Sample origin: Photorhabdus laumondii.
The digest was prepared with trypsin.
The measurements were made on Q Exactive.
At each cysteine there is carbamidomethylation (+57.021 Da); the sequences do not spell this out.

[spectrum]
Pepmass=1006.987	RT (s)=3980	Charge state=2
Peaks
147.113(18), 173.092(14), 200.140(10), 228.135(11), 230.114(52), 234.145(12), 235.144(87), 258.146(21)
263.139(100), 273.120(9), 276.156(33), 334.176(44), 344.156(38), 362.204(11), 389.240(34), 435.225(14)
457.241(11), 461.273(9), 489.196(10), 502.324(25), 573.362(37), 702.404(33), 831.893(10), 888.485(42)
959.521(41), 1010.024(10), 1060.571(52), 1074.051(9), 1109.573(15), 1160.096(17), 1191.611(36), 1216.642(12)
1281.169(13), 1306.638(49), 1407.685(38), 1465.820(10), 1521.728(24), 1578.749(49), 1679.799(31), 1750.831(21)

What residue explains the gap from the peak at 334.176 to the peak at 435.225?
For a gap of 101.049, the match is threonine (T), with residue mass 101.048.

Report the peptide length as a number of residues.
18 residues long.

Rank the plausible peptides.
VYATGNTDMTAWEALIEK
Conf.: high, 99%

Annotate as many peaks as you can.
147.113 (y1), 276.156 (y2), 389.240 (y3), 502.324 (y4), 573.362 (y5), 702.404 (y6), 888.485 (y7), 959.521 (y8), 1060.571 (y9), 1191.611 (y10), 1306.638 (y11), 1407.685 (y12), 1521.728 (y13), 1578.749 (y14), 1679.799 (y15), 1750.831 (y16), 263.139 (b2), 334.176 (b3), 435.225 (b4), 258.146 (y2-H2O), 831.893 (y15-NH3++), 235.144 (a2), 173.092 (AT internal), 273.120 (TGN internal)
Probable co-eluting peptide: TQNIELTAQYQFDFGLRPSLAYVQSK, 3+, precursor 1006.52. Ions: 230.114 (b2), 234.145 (y2), 344.156 (b3), 362.204 (y3), 457.241 (b4), 461.273 (y4), 1465.820 (y13)